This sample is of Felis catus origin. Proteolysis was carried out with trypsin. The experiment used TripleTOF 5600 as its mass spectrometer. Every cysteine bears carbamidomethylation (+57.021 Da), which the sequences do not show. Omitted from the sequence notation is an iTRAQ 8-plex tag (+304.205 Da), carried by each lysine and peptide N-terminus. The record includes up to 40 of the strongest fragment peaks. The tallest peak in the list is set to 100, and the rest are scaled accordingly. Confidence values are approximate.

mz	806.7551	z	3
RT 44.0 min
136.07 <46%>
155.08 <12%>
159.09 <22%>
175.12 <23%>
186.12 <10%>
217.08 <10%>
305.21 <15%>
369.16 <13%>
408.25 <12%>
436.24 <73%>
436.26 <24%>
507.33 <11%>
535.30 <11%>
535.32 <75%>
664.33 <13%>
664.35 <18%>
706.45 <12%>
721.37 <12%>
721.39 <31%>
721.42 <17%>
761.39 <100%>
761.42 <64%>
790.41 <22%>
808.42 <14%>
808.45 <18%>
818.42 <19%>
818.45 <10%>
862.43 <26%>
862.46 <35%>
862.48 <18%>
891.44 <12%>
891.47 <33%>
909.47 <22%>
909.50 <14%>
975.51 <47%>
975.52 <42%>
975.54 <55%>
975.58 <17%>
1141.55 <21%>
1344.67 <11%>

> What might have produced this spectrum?
MVWSTYSANVLTPGMTVTR (0.99)

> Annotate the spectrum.
761.39: y_7, 535.32: b_2, 136.07: imm(Y), 975.52: y_9, 862.46: y_8, 891.47: b_5-H2O, 721.39: b_3, 436.26: b_1, 175.12: y_1, 909.47: b_5, 159.09: imm(W), 790.41: b_4-H2O, 1141.55: b_7-H2O, 808.45: b_4, 664.35: y_6, 408.25: a_1, 155.08: int PG, 1344.67: b_9, 507.33: a_2

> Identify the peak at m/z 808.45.
mz=808.45; ion=b_4; description=the first 4 residues (MVWS), charge 1+

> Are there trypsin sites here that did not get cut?
Missed sites: 0.

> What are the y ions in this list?
y1, y6, y7, y8 and y9.